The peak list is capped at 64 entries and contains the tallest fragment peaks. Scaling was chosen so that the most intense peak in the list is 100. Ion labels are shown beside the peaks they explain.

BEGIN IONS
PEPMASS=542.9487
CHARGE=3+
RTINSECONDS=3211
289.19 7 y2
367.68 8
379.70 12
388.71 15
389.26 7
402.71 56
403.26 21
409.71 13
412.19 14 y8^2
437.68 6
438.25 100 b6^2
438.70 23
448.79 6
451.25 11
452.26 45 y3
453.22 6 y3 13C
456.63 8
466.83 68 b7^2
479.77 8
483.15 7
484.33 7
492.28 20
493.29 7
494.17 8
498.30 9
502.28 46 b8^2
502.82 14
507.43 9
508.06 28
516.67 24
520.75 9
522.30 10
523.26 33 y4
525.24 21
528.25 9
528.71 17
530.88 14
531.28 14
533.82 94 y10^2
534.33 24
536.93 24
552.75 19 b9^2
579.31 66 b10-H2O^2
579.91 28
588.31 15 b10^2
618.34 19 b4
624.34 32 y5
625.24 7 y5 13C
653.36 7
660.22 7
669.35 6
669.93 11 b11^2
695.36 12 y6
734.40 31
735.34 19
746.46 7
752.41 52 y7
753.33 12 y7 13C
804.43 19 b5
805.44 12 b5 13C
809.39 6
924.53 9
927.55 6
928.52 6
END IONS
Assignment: [TMTpro]-AQGGWAGATAYNR
Confidence in the match: firm
Calculated monoisotopic mass: 1625.8235 Da
Precursor error: +0.5 ppm
Matched intensity: 53%
Bonds covered: 9 of 12
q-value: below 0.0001
Precursor neutral mass: 1625.824 Da
Residues whose order the peaks leave open: A1-G3, N12-R13

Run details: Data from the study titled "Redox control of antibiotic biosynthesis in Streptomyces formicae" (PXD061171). Biological source: Streptomyces formicae. Recorded for this sample: material: whole-cell biomass; medium: SFM agar; time: 5 days growth. The proteins were cleaved with trypsin. Which instrument and fragmentation? Orbitrap Eclipse and CID. The fragment scans are low resolution (about ±0.5 m/z).